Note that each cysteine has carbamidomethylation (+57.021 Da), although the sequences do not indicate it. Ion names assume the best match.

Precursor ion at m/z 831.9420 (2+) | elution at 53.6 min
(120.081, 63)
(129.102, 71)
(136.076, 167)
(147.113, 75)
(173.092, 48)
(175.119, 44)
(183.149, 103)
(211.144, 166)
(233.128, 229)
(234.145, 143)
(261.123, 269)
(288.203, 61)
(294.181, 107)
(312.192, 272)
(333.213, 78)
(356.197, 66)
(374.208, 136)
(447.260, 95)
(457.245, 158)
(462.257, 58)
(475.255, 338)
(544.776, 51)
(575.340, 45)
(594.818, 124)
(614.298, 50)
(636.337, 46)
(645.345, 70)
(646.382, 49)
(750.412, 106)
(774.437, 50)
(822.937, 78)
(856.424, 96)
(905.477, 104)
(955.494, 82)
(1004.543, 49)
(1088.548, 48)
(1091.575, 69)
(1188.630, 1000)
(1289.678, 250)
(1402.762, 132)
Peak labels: y1 (147.11), y2 (234.15), y3 (333.21), y4 (462.26), y5 (575.34), y6 (646.38), y7 (774.44), y8 (905.48), y9 (1004.54), y10 (1091.58), y11 (1188.63), y11^2 (594.82), y12 (1289.68), y12^2 (645.35), y13 (1402.76), y14^2 (750.41), b2 (261.12), b3 (374.21), b4 (475.26), b10 (1088.55), y1-18 (129.10), y12-18^2 (636.34), b3-18 (356.20), b4-18 (457.25), a2 (233.13), a4 (447.26), parent-18^2 (822.94), internal PL-28 (183.15), internal PL (211.14), internal PLT-18 (294.18), internal PLT (312.19), internal PSVMQA (614.30), immonium Y (136.08)
Ranked matches: {"YPLTPSVMQALEVSK": "99%"}
Modified residues: none
Monoisotopic mass: 1661.8698 Da
Error: -0.2 ppm
Matched intensity: 92%
Bonds covered: 14 of 14
From protein: Tyrosine--tRNA ligase (tyrS, Q0KED1)
Location: 12-26
Taxon: Cupriavidus necator
Measured neutral mass: 1661.869 Da

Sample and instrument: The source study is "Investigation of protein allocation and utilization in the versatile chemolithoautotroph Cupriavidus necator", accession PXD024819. The sample comes from Cupriavidus necator H16. Experimental condition: strain: H16 (DSM 428); genome: GCA_000009285.2; material: whole cells; setting: chemostat steady state; medium: minimal medium, ammonium limitation (fructose carbon source); dilution rate: 0.20 per hour. Peptides were generated by digestion with trypsin. Spectra from Q Exactive HF, fragmentation method HCD.